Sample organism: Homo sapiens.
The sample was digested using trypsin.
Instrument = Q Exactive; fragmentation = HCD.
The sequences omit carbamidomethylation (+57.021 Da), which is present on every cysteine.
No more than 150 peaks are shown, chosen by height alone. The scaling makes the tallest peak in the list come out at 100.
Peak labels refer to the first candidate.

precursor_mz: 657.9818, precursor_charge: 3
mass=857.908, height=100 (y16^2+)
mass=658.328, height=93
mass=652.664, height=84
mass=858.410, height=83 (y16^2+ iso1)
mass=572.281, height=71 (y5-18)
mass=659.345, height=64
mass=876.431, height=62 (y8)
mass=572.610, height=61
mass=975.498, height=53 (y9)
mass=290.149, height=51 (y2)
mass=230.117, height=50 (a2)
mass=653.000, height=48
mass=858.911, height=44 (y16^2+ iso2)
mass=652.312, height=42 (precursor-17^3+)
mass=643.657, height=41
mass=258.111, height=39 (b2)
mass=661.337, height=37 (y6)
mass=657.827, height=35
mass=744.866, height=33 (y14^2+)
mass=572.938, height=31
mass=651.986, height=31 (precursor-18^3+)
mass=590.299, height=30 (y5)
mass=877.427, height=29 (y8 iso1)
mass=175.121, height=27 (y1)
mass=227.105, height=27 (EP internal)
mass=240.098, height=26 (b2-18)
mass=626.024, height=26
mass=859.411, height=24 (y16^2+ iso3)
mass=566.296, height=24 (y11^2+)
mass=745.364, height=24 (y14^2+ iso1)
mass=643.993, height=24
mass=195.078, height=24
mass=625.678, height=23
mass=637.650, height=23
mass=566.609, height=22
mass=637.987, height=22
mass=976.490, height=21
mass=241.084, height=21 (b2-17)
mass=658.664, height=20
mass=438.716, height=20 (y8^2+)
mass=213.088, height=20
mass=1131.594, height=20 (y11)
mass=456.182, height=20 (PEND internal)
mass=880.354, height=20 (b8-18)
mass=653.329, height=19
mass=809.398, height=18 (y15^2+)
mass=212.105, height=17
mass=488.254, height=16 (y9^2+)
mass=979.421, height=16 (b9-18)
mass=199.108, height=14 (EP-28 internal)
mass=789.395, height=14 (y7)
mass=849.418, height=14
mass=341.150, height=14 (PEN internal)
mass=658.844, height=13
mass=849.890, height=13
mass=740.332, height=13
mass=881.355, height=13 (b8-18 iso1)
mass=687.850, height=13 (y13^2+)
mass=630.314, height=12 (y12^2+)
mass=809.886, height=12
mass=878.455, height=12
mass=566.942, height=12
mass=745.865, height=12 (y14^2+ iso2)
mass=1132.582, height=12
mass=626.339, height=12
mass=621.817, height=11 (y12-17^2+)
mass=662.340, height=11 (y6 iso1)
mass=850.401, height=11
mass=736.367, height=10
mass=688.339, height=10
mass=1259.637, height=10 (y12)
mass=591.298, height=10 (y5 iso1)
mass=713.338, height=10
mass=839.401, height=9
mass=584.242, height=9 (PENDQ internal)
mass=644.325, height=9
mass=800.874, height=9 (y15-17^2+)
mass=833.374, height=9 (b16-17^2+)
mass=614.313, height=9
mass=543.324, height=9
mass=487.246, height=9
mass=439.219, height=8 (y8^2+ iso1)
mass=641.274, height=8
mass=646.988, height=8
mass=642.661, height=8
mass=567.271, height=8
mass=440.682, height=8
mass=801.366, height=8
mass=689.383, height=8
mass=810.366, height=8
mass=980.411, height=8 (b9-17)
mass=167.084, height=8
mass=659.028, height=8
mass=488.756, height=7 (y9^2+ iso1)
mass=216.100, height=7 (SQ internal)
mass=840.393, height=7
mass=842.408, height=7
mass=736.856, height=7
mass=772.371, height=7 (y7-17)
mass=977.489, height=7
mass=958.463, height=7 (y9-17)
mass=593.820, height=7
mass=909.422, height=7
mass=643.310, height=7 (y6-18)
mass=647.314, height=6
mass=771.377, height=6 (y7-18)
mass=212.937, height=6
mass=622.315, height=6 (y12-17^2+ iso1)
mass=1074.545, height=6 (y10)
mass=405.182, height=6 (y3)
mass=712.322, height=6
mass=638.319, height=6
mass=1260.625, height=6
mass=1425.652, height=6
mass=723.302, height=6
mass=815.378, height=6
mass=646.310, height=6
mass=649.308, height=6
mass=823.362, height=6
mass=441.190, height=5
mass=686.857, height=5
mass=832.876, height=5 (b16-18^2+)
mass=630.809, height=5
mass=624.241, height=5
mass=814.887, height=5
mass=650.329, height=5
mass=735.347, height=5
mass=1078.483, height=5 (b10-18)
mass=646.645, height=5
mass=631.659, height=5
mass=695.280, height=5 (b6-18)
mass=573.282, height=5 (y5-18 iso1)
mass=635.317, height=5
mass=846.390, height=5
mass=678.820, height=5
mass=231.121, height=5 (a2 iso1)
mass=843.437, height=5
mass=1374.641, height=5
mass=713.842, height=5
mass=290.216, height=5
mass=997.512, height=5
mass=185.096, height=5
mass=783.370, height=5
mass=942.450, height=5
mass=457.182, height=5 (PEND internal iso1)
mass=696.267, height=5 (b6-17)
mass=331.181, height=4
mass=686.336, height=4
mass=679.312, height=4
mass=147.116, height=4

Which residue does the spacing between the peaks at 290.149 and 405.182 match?
A residue mass of 115.027, that of aspartate (D), matches the observed gap of 115.033.

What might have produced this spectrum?
  QEPENDQGVVSQAGKDDR (very high, 99%)

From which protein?
Death-inducer obliterator 1 (DIDO1, Q9BTC0), residues 217 to 234.

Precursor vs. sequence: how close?
The mass error is +15.5 ppm, as the calculated m/z is 657.9716.

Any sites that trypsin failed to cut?
Missed after K15; count 1.